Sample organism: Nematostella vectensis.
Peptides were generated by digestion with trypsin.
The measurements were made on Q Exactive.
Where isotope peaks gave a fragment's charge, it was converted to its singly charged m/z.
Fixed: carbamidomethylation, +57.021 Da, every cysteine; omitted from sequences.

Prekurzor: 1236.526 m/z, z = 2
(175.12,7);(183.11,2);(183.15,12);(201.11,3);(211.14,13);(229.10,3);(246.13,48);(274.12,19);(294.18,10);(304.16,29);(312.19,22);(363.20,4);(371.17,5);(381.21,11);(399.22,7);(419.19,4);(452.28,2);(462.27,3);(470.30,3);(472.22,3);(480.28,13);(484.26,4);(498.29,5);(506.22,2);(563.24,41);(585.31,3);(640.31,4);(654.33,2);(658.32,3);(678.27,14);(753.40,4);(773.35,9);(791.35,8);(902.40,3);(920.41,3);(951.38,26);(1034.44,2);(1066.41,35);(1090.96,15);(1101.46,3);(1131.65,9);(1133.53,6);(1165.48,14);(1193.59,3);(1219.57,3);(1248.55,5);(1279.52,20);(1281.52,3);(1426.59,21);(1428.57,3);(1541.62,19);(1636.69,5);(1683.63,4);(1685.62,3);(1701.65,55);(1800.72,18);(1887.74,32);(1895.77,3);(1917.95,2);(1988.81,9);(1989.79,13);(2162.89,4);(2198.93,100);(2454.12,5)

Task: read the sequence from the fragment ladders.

In neutral form, the 2+ precursor at m/z 1236.526 has a mass of 2471.037 Da.

From a start of water plus a proton (19.018), the y ions read from the C-terminal end:
y1 175.12: +156.10 = R
y2 304.16: +129.04 = E
y3 419.19: +115.03 = D
y4 506.22: +87.03 = S
y5 563.24: +57.02 = G
y6 678.27: +115.03 = D
y7 791.35: +113.08 = L/I
y8 951.38: +160.03 = C(+57.02)
y9 1066.41: +115.03 = D
y10 1165.48: +99.07 = V
y11 1279.52: +114.04 = N
y12 1426.59: +147.07 = F
y13 1541.62: +115.03 = D
y14 1701.65: +160.03 = C(+57.02)
y15 1800.72: +99.07 = V
y16 1887.74: +87.02 = S
y 2198.93: +311.19 = a gap, left open
Mass difference, last y ion to MH+: 273.11 = tentatively C(+57.02) + L/I, or S + W, order unknown

b ions read from the N-terminal end; the starting point is a proton (1.007):
b2 274.12: +273.11 = tentatively C(+57.02) + L/I, or S + W, order unknown
b3 371.17: +97.05 = P
b4 484.26: +113.09 = L/I
b5 585.31: +101.05 = T

Together the steps give [gap 273.11]PLTSVCDFNVDCLDGSDER, with each open stretch written as its mass. L is written for L/I.

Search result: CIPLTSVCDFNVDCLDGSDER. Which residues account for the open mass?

- C[Carbamidomethyl]I: calculated 273.115, observed 273.11
Peptide mass: 2471.040 Da (calculated).

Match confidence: high, 99%
Annotation: 2198.93 y19, 1701.65 y14, 246.13 a2, 563.24 y5, 1066.41 y9, 1887.74 y16, 304.16 y2, 951.38 y8, 312.19 internal-PLT, 1426.59 y12, 1279.52 y11, 1541.62 y13, 274.12 b2, 1800.72 y15, 1090.96 y19-H2O++, 678.27 y6, 1165.48 y10, 211.14 internal-IP, 183.15 internal-IP-CO, 294.18 internal-PLT-H2O, 773.35 y7-H2O, 791.35 y7, 399.22 internal-PLTS, 175.12 y1, 371.17 b3, 498.29 internal-PLTSV, 419.19 y3, 484.26 b4, 1683.63 y14-H2O, 753.40 b7-H2O, 585.31 b5, 654.33 b6-H2O, 506.22 y4